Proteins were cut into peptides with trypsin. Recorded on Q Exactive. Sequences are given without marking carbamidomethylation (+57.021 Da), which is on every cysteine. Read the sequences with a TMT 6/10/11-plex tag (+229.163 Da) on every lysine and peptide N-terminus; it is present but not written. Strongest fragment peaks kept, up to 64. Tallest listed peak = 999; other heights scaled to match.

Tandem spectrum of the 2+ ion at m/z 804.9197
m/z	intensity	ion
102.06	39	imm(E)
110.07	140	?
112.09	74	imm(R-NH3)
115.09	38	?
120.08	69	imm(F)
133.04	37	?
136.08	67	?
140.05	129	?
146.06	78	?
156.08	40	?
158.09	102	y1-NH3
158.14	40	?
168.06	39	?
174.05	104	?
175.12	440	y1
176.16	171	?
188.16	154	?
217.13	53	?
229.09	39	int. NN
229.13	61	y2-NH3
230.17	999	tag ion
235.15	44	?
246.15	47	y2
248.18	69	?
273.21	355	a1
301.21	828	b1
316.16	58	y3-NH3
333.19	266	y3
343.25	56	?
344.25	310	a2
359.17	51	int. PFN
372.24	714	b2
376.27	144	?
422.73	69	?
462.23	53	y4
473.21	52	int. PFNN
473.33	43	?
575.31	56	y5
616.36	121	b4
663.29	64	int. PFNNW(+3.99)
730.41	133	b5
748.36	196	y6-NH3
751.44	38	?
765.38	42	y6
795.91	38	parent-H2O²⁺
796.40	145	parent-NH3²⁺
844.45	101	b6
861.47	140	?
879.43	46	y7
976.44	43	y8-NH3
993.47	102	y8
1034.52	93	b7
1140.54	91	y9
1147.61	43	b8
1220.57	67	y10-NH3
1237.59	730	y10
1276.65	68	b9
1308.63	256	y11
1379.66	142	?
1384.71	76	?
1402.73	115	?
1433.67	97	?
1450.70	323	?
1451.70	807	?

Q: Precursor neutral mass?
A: Computed: 1607.825 Da. Method: (m/z − 1.00728) × 2.

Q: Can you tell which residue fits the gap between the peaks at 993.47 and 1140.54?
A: The separation is 147.07, consistent with phenylalanine (F) at residue mass 147.07.

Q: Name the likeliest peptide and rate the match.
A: AAPFNNW(+3.99)LESAR (90%)

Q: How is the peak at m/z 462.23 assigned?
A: Ion y4 is the peak at m/z 462.23: the last 4 residues (ESAR), charge 1+.